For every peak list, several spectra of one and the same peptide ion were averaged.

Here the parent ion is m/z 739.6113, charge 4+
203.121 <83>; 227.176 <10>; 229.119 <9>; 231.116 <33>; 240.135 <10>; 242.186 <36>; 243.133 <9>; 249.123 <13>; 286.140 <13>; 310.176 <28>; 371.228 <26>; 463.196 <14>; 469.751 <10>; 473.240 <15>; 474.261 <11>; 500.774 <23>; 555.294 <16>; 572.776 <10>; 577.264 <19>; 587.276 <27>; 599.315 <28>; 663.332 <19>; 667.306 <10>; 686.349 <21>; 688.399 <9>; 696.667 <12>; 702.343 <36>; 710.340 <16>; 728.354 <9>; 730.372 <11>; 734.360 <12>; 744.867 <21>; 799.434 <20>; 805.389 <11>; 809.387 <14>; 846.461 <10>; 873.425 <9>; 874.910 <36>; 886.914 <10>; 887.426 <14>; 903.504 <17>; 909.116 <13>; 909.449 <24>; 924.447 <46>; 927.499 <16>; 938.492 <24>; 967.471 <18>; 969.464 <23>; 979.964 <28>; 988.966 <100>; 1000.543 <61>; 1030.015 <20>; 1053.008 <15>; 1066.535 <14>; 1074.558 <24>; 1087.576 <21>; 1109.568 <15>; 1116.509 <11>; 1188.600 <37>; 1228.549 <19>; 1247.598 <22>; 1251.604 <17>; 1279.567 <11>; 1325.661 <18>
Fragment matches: VM-CO internal 203.121; EV internal 229.119; VM internal 231.116; LK internal 242.186; TF internal 249.123; y_2 310.176; LKE internal 371.228; y_3 473.240; AEK(diox)L internal 474.261; y_4 587.276; y_10++ 663.332; y_5 686.349; y_16+++ 702.343; b_12++ 734.360; y_11++ 744.867; y_6 799.434; y_12++ 809.387; y_13++ 874.910; y_21+++ 909.116; y_21+++ iso1 909.449; y_14++ 924.447; y_7 927.499; y_15-H2O++ 979.964; y_15++ 988.966; y_16++ 1053.008; y_8 1074.558; y_17++ 1109.568; y_9 1188.600; y_10 1325.661
Call: ETFAEK(diox)LKEVMEYHNFQLVNYYK
P(correct): 99%
PTMs: dioxidation on K6 | Chemical formula: C136H199N31O41S | Theoretical neutral mass: 2954.4160 Da | Bonds covered: 17 of 22 | Protein match: Adenylosuccinate synthetase (purA, P0A7D4) | Location: 156-178 | Protein's organism: Escherichia coli

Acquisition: Organism of origin: Escherichia coli. Peptide fragmentation: HCD.